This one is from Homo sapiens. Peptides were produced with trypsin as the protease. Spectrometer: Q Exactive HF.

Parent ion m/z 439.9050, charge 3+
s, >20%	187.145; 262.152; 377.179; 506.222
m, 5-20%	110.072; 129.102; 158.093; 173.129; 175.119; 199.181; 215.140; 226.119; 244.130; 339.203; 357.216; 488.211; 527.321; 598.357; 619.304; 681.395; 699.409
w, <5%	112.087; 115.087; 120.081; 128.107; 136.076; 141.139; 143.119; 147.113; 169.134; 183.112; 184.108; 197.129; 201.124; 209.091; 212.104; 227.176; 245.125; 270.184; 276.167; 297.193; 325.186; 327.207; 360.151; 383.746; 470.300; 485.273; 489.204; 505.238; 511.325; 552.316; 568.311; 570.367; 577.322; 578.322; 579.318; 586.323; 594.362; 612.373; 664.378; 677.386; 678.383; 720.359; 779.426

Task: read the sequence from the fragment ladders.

From precursor m/z 439.9050 and charge 3+, the neutral mass comes to 1316.693 Da.

y fragments, read from the C-terminus, starting with one water and one proton (19.018):
y1 175.119: +156.101 = R
y2 262.152: +87.033 = S
y3 377.179: +115.027 = maybe D
y4 506.222: +129.043 = E
y5 619.304: +113.082 = L/I
y6 720.359: +101.055 = T
The last y ion falls 597.34 short of MH+, which corresponds to a stretch of undetermined residues

b-ion ladder, read starting at the N-terminus, from a single proton (1.007):
b2 244.130: +243.123 = a gap that may be D + K, or R + S (this step gives no order)
b3 357.216: +113.086 = L/I
b4 470.300: +113.084 = L/I
b5 527.321: +57.021 = G
b6 598.357: +71.036 = A
b7 699.409: +101.052 = T

Partial sequence: [243.123]LLGATLE[115.027]SR. Any L could be I.

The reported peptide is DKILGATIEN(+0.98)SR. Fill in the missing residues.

DK accounts for the 243.123 gap (calc. 243.122).
N(+0.98) accounts for the 115.027 gap (calc. 115.027).
Whole peptide: calculated 1316.694 Da, measured 1316.693.

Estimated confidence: near certain
Interpreted peaks: y2 at 262.152; y4 at 506.222; y3 at 377.179; internal-TI-CO at 187.145; y1 at 175.119; b7-H2O at 681.395; y5 at 619.304; y4-H2O at 488.211; b6 at 598.357; b7 at 699.409; b3 at 357.216; b2 at 244.130; internal-TI at 215.140; b5 at 527.321; b2-H2O at 226.119; y1-NH3 at 158.093; b3-H2O at 339.203; internal-IL-CO at 199.181; y2-NH3 at 245.125; b4 at 470.300; internal-IL at 227.176; internal-TI-H2O at 197.129; y3-NH3 at 360.151; imm. R-NH3 at 112.087; y6 at 720.359